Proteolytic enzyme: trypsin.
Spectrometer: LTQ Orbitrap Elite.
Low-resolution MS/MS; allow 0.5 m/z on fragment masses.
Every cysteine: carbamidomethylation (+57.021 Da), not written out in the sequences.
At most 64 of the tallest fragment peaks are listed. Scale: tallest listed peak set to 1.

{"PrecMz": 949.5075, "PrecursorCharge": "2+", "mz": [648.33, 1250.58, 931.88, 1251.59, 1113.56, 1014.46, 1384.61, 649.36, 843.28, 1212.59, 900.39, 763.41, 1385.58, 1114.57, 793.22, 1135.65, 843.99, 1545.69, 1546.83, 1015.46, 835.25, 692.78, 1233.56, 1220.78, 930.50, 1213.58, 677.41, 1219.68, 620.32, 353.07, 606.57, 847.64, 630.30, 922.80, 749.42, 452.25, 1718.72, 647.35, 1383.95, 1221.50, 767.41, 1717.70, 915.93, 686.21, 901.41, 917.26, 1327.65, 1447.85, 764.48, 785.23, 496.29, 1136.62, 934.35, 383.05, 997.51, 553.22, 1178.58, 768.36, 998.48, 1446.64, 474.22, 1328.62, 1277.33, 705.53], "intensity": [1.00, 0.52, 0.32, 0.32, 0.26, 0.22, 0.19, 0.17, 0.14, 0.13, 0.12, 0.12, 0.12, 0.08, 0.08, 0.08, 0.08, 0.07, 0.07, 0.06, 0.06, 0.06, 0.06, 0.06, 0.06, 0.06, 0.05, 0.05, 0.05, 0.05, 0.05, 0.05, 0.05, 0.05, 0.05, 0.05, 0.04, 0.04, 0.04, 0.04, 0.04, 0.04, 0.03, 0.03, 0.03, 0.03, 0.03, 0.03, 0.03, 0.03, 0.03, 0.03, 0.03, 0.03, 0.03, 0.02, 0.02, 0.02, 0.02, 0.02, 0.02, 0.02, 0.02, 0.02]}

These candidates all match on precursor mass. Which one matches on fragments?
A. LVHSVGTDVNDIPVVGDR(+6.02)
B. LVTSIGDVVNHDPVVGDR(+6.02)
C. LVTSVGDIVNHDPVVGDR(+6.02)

B, sequence LVTSIGDVVNHDPVVGDR(+6.02). b and y ions that find a matching peak: 8 for A, 23 for B and 17 for C.

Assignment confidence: almost certain
Fragment annotation:
y3 353.07
y4 452.25
b5-18 496.29
b6-18 553.22
y6-18 630.30
y6 648.33
y6+i 649.36
b7 686.21
y13(2+) 692.78
y14(2+) 749.42
y7 763.41
y7+i 764.48
b8-18 767.41
y16(2+) 843.28
y8 900.39
y8+i 901.41
y9-17 997.51
b10 998.48
y9 1014.46
y9+i 1015.46
y10 1113.56
y10+i 1114.57
b11 1135.65
b11+i 1136.62
y11 1212.59
y11+i 1213.58
b12-17 1233.56
b12 1250.58
b12+i 1251.59
y12 1327.65
y12+i 1328.62
y13 1384.61
y13+i 1385.58
b14 1446.64
b15 1545.69
b15+i 1546.83
b17 1717.70
b17+i 1718.72